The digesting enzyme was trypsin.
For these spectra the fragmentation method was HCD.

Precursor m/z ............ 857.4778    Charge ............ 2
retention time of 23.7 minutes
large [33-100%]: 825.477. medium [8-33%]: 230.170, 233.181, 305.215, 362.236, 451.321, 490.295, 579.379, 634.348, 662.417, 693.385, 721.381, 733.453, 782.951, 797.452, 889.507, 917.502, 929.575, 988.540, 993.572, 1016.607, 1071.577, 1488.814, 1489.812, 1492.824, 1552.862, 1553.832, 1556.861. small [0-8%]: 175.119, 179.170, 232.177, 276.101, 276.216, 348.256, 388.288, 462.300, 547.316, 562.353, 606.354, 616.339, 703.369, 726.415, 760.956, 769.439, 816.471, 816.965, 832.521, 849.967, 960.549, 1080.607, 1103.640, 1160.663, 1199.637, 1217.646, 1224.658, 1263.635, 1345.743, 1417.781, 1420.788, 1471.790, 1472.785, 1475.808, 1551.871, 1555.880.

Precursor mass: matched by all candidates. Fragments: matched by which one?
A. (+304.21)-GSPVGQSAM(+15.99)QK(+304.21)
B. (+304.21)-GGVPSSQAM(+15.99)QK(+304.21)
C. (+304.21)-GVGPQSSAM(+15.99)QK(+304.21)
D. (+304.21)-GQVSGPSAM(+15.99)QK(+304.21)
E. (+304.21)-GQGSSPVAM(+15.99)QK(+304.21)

Candidate E.

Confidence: high
Peak annotations: 825.477 -> precursor-CH4SO++, 721.381 -> b5, 917.502 -> b7, 929.575 -> y6-CH4SO, 451.321 -> y1, 733.453 -> y4-CH4SO, 988.540 -> b8, 662.417 -> y3-CH4SO, 634.348 -> b4, 305.215 -> intact tag, 889.507 -> a7, 579.379 -> y2, 490.295 -> b2, 362.236 -> b1, 693.385 -> a5, 797.452 -> y4, 993.572 -> y6, 1071.577 -> b9-CH4SO, 1016.607 -> y7-CH4SO, 547.316 -> b3, 703.369 -> b5-H2O, 1160.663 -> y9-CH4SO, 726.415 -> y3, 462.300 -> a2, 606.354 -> a4, 1199.637 -> b10-CH4SO, 562.353 -> y2-NH3, 1263.635 -> b10, 832.521 -> y5-CH4SO, 1224.658 -> y9, 1103.640 -> y8-CH4SO, 1080.607 -> y7, 960.549 -> a8, 616.339 -> b4-H2O